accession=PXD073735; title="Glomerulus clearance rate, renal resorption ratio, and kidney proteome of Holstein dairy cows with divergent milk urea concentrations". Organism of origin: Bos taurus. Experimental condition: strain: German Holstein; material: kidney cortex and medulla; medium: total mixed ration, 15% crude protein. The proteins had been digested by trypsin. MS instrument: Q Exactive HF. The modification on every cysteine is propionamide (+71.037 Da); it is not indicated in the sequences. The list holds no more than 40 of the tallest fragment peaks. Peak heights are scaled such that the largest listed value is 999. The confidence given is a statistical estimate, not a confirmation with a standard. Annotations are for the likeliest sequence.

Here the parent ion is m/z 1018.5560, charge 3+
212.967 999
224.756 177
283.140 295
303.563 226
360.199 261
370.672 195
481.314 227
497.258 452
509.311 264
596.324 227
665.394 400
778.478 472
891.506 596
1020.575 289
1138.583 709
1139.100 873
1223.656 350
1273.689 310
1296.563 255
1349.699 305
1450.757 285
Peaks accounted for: {"360.199": "y3", "497.258": "y4", "596.324": "y5", "891.506": "y8", "1349.699": "y12", "1450.757": "y13", "1138.583": "y22++", "1223.656": "y24++", "509.311": "b6", "665.394": "b8", "778.478": "b9", "481.314": "a6", "283.140": "PGGA internal"}
Potential peptides:
1. LPGGAIVGIPASFLGGPVTNTDQPVVVHGQR [0.90]
Chemical formula: C137H221N39O40
Monoisotopic mass: 3052.6458 Da
Precursor mass error: +0.1 ppm
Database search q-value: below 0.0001
Protein's organism: Bos taurus
Neutral mass: 3052.646 Da
Stretches of unproven order: L1-I6, P10-V18, N20-Q23, P24-V26, G29-R31